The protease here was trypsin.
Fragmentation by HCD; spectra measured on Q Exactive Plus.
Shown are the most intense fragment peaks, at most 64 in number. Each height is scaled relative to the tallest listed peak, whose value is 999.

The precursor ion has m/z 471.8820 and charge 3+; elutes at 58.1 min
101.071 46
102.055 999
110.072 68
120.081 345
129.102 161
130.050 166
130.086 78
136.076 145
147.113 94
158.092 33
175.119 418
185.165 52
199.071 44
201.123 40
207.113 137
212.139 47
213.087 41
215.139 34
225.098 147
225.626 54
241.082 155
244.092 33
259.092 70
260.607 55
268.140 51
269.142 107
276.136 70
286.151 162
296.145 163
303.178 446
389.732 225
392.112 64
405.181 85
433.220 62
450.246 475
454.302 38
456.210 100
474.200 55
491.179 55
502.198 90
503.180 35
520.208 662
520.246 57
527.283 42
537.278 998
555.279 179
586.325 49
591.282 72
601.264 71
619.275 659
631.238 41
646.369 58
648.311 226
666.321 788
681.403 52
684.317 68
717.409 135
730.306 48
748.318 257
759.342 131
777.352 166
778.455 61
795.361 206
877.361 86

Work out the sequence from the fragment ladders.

Charge 3+ and m/z 471.8820 put the neutral mass of the precursor at 1412.624 Da.

y ions read from the C-terminal end; the starting point is water plus a proton (19.018):
y1 175.119: +156.101 = R
y2 303.178: +128.059 = Q
y3 450.246: +147.068 = F
y4 537.278: +87.032 = S
y5 666.321: +129.043 = E
y6 795.361: +129.040 = E
From the last y ion up to MH+: 618.27 = unidentified residues

b series, reading in from the N-terminus, initial value a proton (1.007):
b2 276.136: +275.129 = a mass that would fit F + Q, or K + M(+15.99)
b3 405.181: +129.045 = E
b4 520.208: +115.027 = D
b5 619.275: +99.067 = V
b6 748.318: +129.043 = E
b7 877.361: +129.043 = E

Together the steps give {275.129}EDVEESFQR, with each open stretch written as its mass.

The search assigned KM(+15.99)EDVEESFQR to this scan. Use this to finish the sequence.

275.129 = KM(+15.99) (calculated 275.130)
Its calculated mass is 1412.624 Da, and the precursor gives 1412.624.

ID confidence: 0.99
Ions assigned: immonium E (102.055) | y4 (537.278) | y5 (666.321) | b4 (520.208) | b5 (619.275) | y3 (450.246) | y2 (303.178) | y1 (175.119) | immonium F (120.081) | b6 (748.318) | y5-H2O (648.311) | y6 (795.361) | b5-CH4SO (555.279) | y6-H2O (777.352) | y2-NH3 (286.151) | internal-EE-H2O (241.082) | y4^2+ (269.142) | b4-CH4SO (456.210) | b4-H2O (502.198) | b7 (877.361) | b3 (405.181) | a5 (591.282) | b5-H2O (601.264) | b2 (276.136) | internal-EE (259.092) | b6-CH4SO (684.317) | internal-M(+15.99)ED (392.112) | y3-NH3 (433.220) | y4-NH3 (520.246) | b4^2+ (260.607) | internal-M(+15.99)EDV (491.179) | y3^2+ (225.626) | b6-H2O (730.306) | b2-CH4SO (212.139) | immonium Q (101.071) | b4-NH3 (503.180) | y1-NH3 (158.092)